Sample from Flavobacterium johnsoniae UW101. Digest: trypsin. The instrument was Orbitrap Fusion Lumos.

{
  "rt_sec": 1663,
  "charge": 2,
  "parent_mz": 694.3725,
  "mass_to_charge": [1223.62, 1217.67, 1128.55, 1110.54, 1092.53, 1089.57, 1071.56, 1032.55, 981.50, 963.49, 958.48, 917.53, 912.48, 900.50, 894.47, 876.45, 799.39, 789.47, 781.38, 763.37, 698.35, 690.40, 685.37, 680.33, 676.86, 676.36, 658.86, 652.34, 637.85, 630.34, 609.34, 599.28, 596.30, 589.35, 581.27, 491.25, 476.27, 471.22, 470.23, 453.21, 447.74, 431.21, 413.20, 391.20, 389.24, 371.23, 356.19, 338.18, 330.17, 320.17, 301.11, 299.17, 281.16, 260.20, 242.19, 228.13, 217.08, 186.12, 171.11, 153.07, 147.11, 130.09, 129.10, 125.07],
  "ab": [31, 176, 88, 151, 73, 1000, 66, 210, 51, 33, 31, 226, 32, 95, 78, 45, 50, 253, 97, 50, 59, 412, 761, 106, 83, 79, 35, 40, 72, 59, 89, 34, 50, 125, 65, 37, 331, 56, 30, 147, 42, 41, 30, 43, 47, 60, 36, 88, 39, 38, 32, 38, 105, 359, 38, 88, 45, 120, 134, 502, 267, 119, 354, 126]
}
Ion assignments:
y10 1089.57
parent-H2O^2 685.37
b2-H2O 153.07
y6 690.40
y2 260.20
y1-H2O 129.10
y4 476.27
y1 147.11
y7 789.47
y8 917.53
y9 1032.55
y11 1217.67
b11-H2O 1110.54
b5-H2O 453.21
y5 589.35
internal GK 186.12
y1-NH3 130.09
b7-H2O 680.33
b3-H2O 281.16
b8-H2O 781.38
y8-NH3 900.50
y11^2 609.34
b11 1128.55
b4-H2O 338.18
internal QV 228.13
b9-H2O 894.47
y12^2 637.85
y10-H2O 1071.56
b6-H2O 581.27
y3-H2O 371.23
b7 698.35
b5 471.22
b10-H2O 981.50
b8 799.39
y3 389.24
internal SE 217.08
b8-H2O^2 391.20
b9-H2O^2 447.74
internal TISE 431.21
internal ISE 330.17
y2-H2O 242.19
b3 299.17
b10-H2O^2 491.25
b4 356.19
b6 599.28
b9 912.48
internal GDQ 301.11
b12-H2O 1223.62
Putative peptide: (ac)-AGKGDQVTISEIK
Estimated confidence: probable
Molecular formula: C59H102N16O22; Theoretical neutral mass: 1386.7355 Da; Error: -3.6 ppm; Species: Flavobacterium johnsoniae; Measured neutral mass: 1386.730 Da; Stretches of unproven order: none